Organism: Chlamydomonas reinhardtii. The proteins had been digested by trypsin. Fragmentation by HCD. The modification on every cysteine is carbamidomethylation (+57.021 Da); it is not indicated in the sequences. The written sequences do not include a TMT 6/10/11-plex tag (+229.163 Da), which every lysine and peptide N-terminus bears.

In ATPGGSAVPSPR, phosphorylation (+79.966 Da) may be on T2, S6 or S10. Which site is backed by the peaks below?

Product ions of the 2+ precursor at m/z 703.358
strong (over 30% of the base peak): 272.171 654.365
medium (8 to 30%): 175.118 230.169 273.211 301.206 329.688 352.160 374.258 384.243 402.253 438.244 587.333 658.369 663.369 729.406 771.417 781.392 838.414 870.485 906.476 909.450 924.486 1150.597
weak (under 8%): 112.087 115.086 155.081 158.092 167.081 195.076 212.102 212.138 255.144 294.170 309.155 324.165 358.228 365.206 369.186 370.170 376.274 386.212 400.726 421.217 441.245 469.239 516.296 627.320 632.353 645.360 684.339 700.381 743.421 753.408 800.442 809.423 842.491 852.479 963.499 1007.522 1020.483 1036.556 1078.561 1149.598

On the basis of b(6) at 700.381, b(7) at 771.417 and b(8) at 870.485, the site that fits is S10, not S6. The site that agrees with b(2) at 402.253, b(7) at 771.417 and b(8) at 870.485 is S10 and not T2. The location is S10: ATPGGSAVPS(+79.97)PR.

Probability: 99%
Explained peaks:
112.087  imm(R-NH3)
155.081  int(PG)
158.092  y(1)-NH3
175.118  y(1)
212.102  int(PGG)
230.169  tag ion
255.144  y(2)-NH3
272.171  y(2)
273.211  a(1)
301.206  b(1)
370.170  int(PGGSA)
374.258  a(2)
384.243  b(2)-H2O
402.253  b(2)
438.244  y(4)-H3PO4
469.239  int(PGGSAV)
654.365  precursor-H3PO4++
700.381  b(6)
743.421  a(7)
753.408  b(7)-H2O
771.417  b(7)
809.423  y(9)-H3PO4
842.491  a(8)
852.479  b(8)-H2O
870.485  b(8)
906.476  y(10)-H3PO4
1007.522  y(11)-H3PO4
1036.556  b(10)-H3PO4